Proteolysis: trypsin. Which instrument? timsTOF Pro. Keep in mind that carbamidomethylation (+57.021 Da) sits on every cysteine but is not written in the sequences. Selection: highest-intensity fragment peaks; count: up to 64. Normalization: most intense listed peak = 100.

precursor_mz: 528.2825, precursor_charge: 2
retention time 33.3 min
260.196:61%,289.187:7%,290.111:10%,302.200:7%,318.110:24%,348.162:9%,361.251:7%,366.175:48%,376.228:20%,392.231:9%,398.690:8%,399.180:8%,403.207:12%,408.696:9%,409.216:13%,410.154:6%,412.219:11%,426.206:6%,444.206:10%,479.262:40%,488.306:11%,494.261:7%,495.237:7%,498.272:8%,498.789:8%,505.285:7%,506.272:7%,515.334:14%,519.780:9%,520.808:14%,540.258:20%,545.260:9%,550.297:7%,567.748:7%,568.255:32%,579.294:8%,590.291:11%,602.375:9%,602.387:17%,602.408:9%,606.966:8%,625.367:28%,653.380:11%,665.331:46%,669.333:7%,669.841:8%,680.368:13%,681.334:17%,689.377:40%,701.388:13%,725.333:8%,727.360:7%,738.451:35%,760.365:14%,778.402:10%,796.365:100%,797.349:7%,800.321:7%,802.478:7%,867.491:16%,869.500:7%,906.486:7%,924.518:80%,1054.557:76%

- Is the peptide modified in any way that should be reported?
  Nope.

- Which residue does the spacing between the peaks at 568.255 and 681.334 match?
  Subtraction gives 113.079, which matches the residue mass of leucine or isoleucine (L/I) (113.084).

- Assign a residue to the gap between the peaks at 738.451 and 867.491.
  The gap amounts to 129.040; the matching residue is glutamate (E) at residue mass 129.043.

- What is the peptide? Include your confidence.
  MGELHLDIK 99%

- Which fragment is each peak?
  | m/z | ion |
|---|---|
| 260.196 | y2 |
| 488.306 | y4 |
| 625.367 | y5 |
| 738.451 | y6 |
| 867.491 | y7 |
| 924.518 | y8 |
| 318.110 | b3 |
| 568.255 | b5 |
| 681.334 | b6 |
| 796.365 | b7 |
| 398.690 | b7++ |
| 290.111 | a3 |
| 540.258 | a5 |
| 366.175 | internal-HLD |
| 479.262 | internal-LHLD |

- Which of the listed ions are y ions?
  y2, y4, y5, y6, y7 and y8.

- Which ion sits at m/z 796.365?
  That peak, m/z 796.365, is b7: the first 7 residues (MGELHLD), charge 1+.

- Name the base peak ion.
  The annotation at m/z 796.365 is b7, which stands for the first 7 residues (MGELHLD), charge 1+.